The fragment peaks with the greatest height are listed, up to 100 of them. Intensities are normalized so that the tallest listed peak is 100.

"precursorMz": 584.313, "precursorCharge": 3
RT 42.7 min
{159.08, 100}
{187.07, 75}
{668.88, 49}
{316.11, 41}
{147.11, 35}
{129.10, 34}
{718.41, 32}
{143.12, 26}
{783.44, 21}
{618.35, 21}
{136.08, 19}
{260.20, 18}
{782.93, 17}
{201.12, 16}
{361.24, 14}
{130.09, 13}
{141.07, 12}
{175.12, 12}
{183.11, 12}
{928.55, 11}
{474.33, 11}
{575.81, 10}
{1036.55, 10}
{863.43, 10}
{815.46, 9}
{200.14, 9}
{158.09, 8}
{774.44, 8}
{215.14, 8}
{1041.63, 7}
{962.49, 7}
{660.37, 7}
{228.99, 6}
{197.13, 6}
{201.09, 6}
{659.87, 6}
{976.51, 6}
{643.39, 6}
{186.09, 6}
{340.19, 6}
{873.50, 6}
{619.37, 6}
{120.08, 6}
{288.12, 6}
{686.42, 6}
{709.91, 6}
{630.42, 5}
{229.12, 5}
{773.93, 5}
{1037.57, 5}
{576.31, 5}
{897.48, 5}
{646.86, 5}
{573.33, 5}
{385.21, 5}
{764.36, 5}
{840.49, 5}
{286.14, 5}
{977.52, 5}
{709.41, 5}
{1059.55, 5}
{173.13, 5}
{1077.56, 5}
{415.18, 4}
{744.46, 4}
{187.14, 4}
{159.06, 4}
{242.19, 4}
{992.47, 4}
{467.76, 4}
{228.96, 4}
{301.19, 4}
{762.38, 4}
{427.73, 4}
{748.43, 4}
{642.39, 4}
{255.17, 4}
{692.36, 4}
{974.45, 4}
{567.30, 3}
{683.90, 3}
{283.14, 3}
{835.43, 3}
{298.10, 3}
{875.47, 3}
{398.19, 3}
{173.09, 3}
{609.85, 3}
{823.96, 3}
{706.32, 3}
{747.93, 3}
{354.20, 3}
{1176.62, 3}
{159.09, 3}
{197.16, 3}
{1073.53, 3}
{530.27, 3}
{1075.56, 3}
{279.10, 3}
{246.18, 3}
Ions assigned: a2 at 159.08, b2 at 187.07, y12^2 at 668.88, b3 at 316.11, y1 at 147.11, y1-H2O at 129.10, y13^2 at 718.41, y14^2 M+1 at 783.44, y11^2 at 618.35, immonium Y at 136.08, y2 at 260.20, y14^2 at 782.93, VT internal at 201.12, y3 at 361.24, y1-NH3 at 130.09, VT-H2O internal at 183.11, y4 at 474.33, GK[+14.0157] internal at 200.14, LT internal at 215.14, y12-NH3^2 at 660.37, LT-H2O internal at 197.13, AE internal at 201.09, y12-H2O^2 at 659.87, y8 at 873.50, a3 at 288.12, y13-NH3^2 at 709.91, y6 at 630.42, EV internal at 229.12, y14-H2O^2 at 773.93, y13-H2O^2 at 709.41, VT-CO internal at 173.13, b4 at 415.18, y7 at 744.46, LT-CO internal at 187.14, y2-H2O at 242.19, TGK[+14.0157] internal at 301.19, b3-H2O at 298.10, AE-CO internal at 173.09
Peptide call: DAEVTGK[+14.0157]YENGVLTLK
Est. probability: 85%
Not ruled out: none in contention
PTMs: methylation on K7; Theoretical neutral mass: 1749.9149 Da; Explained intensity: 66%; Cleavages seen: 11 of 15; Neutral mass: 1749.917 Da

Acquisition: Proteins were proteolysed with trypsin. Acquisition: HCD on Orbitrap Exploris 480.